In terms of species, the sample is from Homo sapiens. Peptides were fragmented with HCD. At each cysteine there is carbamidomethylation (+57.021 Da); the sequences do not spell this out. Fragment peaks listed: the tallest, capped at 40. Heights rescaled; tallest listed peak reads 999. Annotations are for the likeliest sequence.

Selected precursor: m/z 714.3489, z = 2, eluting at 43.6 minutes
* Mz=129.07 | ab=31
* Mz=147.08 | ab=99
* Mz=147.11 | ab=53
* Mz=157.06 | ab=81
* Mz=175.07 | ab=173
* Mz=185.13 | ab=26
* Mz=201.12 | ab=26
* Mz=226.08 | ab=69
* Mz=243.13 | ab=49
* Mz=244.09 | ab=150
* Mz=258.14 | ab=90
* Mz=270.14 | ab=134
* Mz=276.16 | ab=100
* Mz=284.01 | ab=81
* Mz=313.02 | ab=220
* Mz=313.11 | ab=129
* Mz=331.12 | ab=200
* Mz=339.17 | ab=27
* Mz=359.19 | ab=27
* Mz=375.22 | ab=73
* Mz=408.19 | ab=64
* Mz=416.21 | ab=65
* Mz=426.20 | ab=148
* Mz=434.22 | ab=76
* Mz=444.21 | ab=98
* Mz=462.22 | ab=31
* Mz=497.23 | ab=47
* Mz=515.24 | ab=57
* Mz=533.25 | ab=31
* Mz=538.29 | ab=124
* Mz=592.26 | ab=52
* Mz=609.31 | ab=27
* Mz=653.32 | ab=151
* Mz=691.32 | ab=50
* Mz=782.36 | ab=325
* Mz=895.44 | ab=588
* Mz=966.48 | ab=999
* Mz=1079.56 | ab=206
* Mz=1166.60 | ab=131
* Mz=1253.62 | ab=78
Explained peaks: 147.11 (y1 +K); 276.16 (y2 +E); 375.22 (y3 +V); 538.29 (y4 +Y); 653.32 (y5 +D); 782.36 (y6 +E); 895.44 (y7 +L); 966.48 (y8 +A); 1079.56 (y9 +L); 1166.60 (y10 +S); 1253.62 (y11 +S); 175.07 (b2 +SS); 462.22 (b5 +SSL); 533.25 (b6 +A); 258.14 (y2-H2O); 157.06 (b2-H2O); 244.09 (b3-H2O); 331.12 (b4-H2O); 444.21 (b5-H2O); 515.24 (b6-H2O); 147.08 (a2); 434.22 (a5); 185.13 (LA internal); 201.12 (SL internal); 243.13 (LE internal); 359.19 (SSLA internal)
Possible sequences:
  SSSSLALEDYVEK 99%
PTMs: none | Elemental formula: C61H98N14O25 | Theoretical neutral mass: 1426.6828 Da | Mass error: +0.3 ppm | Bonds covered: 11 of 12 | Protein's organism: Homo sapiens